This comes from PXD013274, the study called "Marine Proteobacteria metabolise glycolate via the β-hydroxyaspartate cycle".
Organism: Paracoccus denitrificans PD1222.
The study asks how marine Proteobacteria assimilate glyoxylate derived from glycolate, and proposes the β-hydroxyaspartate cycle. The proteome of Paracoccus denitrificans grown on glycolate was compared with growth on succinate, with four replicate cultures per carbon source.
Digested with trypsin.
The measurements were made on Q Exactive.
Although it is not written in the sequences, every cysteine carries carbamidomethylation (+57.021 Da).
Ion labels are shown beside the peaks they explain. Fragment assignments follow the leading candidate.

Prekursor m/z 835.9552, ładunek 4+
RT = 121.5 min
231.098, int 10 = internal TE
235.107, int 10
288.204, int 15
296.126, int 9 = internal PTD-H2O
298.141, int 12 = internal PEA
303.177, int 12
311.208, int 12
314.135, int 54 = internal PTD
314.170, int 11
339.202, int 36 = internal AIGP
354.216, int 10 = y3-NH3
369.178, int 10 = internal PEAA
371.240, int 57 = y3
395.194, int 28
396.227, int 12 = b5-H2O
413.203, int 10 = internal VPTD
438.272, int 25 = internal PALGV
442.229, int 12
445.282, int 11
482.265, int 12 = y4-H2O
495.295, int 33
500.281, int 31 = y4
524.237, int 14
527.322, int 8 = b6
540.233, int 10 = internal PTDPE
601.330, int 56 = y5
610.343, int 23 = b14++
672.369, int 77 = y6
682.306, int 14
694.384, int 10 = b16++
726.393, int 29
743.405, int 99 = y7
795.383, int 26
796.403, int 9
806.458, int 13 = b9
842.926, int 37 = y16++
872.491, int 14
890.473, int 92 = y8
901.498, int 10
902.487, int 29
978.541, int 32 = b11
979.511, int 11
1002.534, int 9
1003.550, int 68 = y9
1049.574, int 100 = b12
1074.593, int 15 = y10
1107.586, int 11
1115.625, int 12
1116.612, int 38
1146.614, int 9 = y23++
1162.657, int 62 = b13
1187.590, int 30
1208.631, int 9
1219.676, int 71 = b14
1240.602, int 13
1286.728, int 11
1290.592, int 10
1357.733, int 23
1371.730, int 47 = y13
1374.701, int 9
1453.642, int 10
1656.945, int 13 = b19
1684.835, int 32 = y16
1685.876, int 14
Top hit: VTAAALHAATAAIGPALGVPTDPEAALFAATEPVR
Confidence in the match: 99%
Other possibilities: none found
Formula: C150H242N40O46; Precursor mass error: +2.7 ppm; Order not fixed by the main ion series: V1-L6, H7-A9, T10-A11, P15-A16, L17-V19, P20-D22, P23-A25, P33-R35